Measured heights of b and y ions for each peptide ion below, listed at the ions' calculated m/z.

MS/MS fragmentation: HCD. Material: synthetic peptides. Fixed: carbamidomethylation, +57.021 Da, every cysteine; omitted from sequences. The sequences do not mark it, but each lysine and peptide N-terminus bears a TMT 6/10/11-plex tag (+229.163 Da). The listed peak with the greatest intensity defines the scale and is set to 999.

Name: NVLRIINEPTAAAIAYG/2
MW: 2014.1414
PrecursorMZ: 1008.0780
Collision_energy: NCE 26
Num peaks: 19
239.103 50 y2
310.140 20 y3
423.224 20 y4
443.282 10 b2
591.364 20 b8^2
690.414 10 b10^2
725.933 50 b11^2
761.451 170 b12^2
796.970 639 b13^2
834.436 40 y9
853.512 819 b14^2
889.030 999 b15^2
938.635 20 b6
970.562 320 b16^2
1052.678 20 b7
1181.720 60 b8
1450.858 20 b11
1521.895 20 b12
1592.932 20 b13

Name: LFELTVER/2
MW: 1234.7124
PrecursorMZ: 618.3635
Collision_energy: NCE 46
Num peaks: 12
175.119 999 y1
304.162 100 y2
343.254 509 b1
403.230 70 y3
490.323 370 b2
504.278 70 y4
617.362 190 y5
619.365 959 b3
732.449 300 b4
746.404 50 y6
833.497 120 b5
893.473 100 y7

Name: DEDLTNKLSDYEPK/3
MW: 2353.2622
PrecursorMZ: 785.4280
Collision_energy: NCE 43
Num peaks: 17
345.197 330 b1
376.276 230 y1
473.328 999 y2
474.240 150 b2
589.267 649 b3
602.371 50 y3
637.853 70 b7^2
694.395 20 b8^2
702.351 110 b4
765.434 90 y4
795.425 140 b10^2
803.398 70 b5
880.461 20 y5
917.441 80 b6
967.493 40 y6
1080.578 20 y7
1274.699 10 b7

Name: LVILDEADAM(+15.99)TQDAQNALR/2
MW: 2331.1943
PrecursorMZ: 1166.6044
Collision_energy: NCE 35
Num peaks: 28
175.119 210 y1
288.203 40 y2
343.254 839 b1
359.240 50 y3
442.323 999 b2
473.283 40 y4
555.407 679 b3
601.342 30 y5
668.491 260 b4
672.379 749 y6
783.518 569 b5
787.406 70 y7
912.560 210 b6
915.464 190 y8
983.597 120 b7
1016.512 110 y9
1098.624 340 b8
1169.661 130 b9
1234.584 90 y11
1316.697 20 b10
1349.611 30 y12
1417.745 20 b11
1420.649 30 y13
1549.691 40 y14
1660.830 20 b13
1664.718 30 y15
1777.802 30 y16
1890.886 20 y17

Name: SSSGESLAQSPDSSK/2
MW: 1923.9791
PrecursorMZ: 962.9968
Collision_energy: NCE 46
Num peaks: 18
317.202 509 b1
376.276 340 y1
404.234 350 b2
463.308 170 y2
491.266 290 b3
548.288 360 b4
550.340 719 y3
665.367 60 y4
677.330 989 b5
762.419 350 y5
764.362 999 b6
849.452 450 y6
877.446 370 b7
948.484 230 b8
977.510 20 y7
1048.547 60 y8
1076.542 80 b9
1163.574 20 b10

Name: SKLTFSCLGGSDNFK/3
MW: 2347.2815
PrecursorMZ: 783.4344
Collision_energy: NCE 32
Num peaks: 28
317.202 48 b1
337.734 48 b2^2
376.276 666 y1
394.276 95 b3^2
444.800 333 b4^2
518.334 238 b5^2
523.344 190 y2
561.850 333 b6^2
637.387 428 y3
641.865 999 b7^2
698.407 523 b8^2
726.918 476 b9^2
752.414 238 y4
755.429 380 b10^2
798.945 190 b11^2
839.446 190 y5
856.458 380 b12^2
896.468 285 y6
913.480 143 b13^2
953.489 904 y7
987.014 95 b14^2
1016.551 48 y14^2
1035.660 48 b5
1066.573 190 y8
1122.692 95 b6
1226.604 95 y9
1282.723 48 b7
1313.636 143 y10

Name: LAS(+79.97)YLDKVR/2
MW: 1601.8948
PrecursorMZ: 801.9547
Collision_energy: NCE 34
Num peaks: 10
175.119 490 y1
274.187 80 y2
343.254 739 b1
414.291 529 b2
511.813 50 y6^2
631.445 999 y3
746.472 150 y4
859.556 100 y5
972.464 50 b6
1022.620 210 y6

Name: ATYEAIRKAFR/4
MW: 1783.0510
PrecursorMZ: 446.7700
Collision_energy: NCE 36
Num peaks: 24
175.119 390 y1
301.207 240 b1
302.866 20 y5^3
322.187 50 y2
340.561 30 y6^3
364.240 999 y7^3
375.745 220 y4^2
393.224 110 y3
402.255 719 b2
407.254 20 y8^3
453.795 30 y5^2
461.608 70 y9^3
464.619 20 b8^3
488.298 30 b9^3
495.291 210 y10^3
510.337 30 y6^2
517.795 30 b7^2
545.856 70 y7^2
565.318 450 b3
610.377 50 y8^2
691.909 70 y9^2
694.361 360 b4
742.433 160 y10^2
765.398 110 b5

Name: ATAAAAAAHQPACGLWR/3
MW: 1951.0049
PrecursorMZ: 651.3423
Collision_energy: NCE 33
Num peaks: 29
175.119 70 y1
301.207 30 b1
361.198 30 y2
402.255 20 b2
430.216 30 y7^2
473.292 40 b3
474.282 10 y3
483.272 300 b9^2
531.304 40 y4
544.329 100 b4
547.301 519 b10^2
562.775 90 y9^2
598.293 20 y10^2
615.366 180 b5
631.346 20 b12^2
686.403 230 b6
691.334 30 y5
711.362 10 b13^2
739.872 10 b14^2
740.367 20 y14^2
757.441 270 b7
762.372 40 y6
796.414 20 b15^2
828.478 579 b8
859.424 999 y7
889.454 10 b16^2
965.537 30 b9
987.483 170 y8
1124.542 40 y9

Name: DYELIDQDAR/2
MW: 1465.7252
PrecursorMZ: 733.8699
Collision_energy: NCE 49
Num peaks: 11
175.119 529 y1
246.156 999 y2
345.197 599 b1
361.183 20 y3
489.242 90 y4
508.260 210 b2
604.269 10 y5
637.303 480 b3
750.387 80 b4
863.471 10 b5
978.498 20 b6

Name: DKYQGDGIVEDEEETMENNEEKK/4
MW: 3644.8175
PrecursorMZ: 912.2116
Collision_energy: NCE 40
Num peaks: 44
345.197 380 b1
351.731 100 b2^2
367.270 130 y2^2
376.276 380 y1
431.792 80 y3^2
433.263 110 b3^2
496.313 40 y4^2
497.292 190 b4^2
525.803 80 b5^2
553.335 40 y5^2
583.316 999 b6^2
610.356 70 y6^2
611.827 759 b7^2
668.369 310 b8^2
674.877 50 y7^2
702.455 50 b2
717.903 140 b9^2
733.534 70 y2
740.398 50 y8^2
782.425 90 b10^2
790.921 40 y9^2
839.938 180 b11^2
855.443 20 y10^2
862.576 40 y3
865.518 30 b3
904.459 60 b12^2
919.964 20 y11^2
968.981 40 b13^2
984.485 20 y12^2
991.619 20 y4
993.577 40 b4
1033.502 30 b14^2
1041.999 20 y13^2
1050.598 10 b5
1105.662 30 y5
1156.054 10 y15^2
1165.625 80 b6
1219.705 40 y6
1222.647 70 b7
1241.107 10 y17^2
1335.731 40 b8
1348.747 20 y7
1434.799 10 b9
1479.788 10 y8

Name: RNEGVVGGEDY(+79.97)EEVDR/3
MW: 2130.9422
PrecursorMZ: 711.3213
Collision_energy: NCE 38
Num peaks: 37
175.119 999 y1
193.639 60 b1^2
250.661 80 b2^2
290.146 240 y2
315.182 270 b3^2
343.693 390 b4^2
386.271 50 b1
389.214 290 y3
393.227 509 b5^2
442.761 360 b6^2
471.272 210 b7^2
499.783 170 b8^2
503.182 20 y7^2
518.257 210 y4
564.304 160 b9^2
596.214 10 y9^2
621.817 589 b10^2
629.357 30 b3
647.299 160 y5
686.378 110 b4
743.332 70 b11^2
785.447 230 b5
807.854 70 b12^2
872.375 90 b13^2
884.515 80 b6
890.329 190 y6
921.909 20 b14^2
941.537 20 b7
979.423 50 b15^2
998.558 30 b8
1005.356 130 y7
1127.601 10 b9
1191.420 60 y9
1242.628 20 b10
1248.442 200 y10
1347.510 50 y11
1503.600 10 y13

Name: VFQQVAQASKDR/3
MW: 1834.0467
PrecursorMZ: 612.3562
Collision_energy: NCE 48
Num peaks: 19
175.119 709 y1
290.146 70 y2
329.239 999 b1
403.240 20 y5^2
476.307 829 b2
502.788 20 y7^2
552.322 20 y8^2
604.366 629 b3
732.424 360 b4
734.436 40 y4
805.473 80 y5
831.493 70 b5
902.530 40 b6
933.531 40 y6
1004.569 110 y7
1030.588 20 b7
1103.637 50 y8
1231.696 20 y9
1506.823 10 y11

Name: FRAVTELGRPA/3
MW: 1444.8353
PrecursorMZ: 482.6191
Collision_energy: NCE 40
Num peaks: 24
172.108 110 y3^2
187.108 999 y2
267.173 420 b2^2
302.692 70 b3^2
343.209 40 y3
352.226 40 b4^2
377.239 150 b1
400.230 380 y4
402.750 100 b5^2
457.259 20 y9^2
467.271 669 b6^2
513.314 559 y5
523.813 190 b7^2
533.340 10 b2
535.309 40 y10^2
552.324 330 b8^2
604.377 20 b3
630.375 10 b9^2
642.357 300 y6
743.405 390 y7
842.473 100 y8
913.510 110 y9
933.536 80 b6
1103.641 30 b8